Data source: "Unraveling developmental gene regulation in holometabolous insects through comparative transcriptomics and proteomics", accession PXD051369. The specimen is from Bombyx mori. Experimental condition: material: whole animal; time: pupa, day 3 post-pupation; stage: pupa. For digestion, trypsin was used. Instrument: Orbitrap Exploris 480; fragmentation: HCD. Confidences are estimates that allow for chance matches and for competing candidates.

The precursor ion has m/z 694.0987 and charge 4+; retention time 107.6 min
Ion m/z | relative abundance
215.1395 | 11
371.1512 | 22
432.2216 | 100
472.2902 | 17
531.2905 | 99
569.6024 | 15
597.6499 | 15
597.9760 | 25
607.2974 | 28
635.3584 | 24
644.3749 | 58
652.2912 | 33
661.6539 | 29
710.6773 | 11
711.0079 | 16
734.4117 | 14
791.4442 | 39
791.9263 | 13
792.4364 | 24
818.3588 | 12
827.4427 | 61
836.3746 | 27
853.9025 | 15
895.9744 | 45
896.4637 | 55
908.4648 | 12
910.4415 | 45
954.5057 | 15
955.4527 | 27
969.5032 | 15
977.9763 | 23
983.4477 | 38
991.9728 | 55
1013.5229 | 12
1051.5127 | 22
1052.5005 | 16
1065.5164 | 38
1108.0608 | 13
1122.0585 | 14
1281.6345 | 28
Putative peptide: C[Pyro-carbamidomethyl]ARPPSPSFHADRPFLYFLVGAER (confidence 0.70)
Observed mass: 2772.366 Da
Matched peaks: 371.1512 (b3); 432.2216 (y4); 531.2905 (y5); 569.6024 (b15+++); 597.6499 (y15+++); 607.2974 (b16+++); 644.3749 (y6); 652.2912 (b6); 661.6539 (b17+++); 710.6773 (b18+++); 711.0079 (b18+++ isotope); 734.4117 (y12++); 791.4442 (y7); 791.9263 (y13++); 818.3588 (b8-H2O); 827.4427 (y14++); 836.3746 (b8); 853.9025 (b15++); 895.9744 (y15++); 910.4415 (b16++); 954.5057 (y8); 955.4527 (a9); 969.5032 (y16++); 983.4477 (b9); 991.9728 (b17++); 1065.5164 (b18++); 1122.0585 (b19++)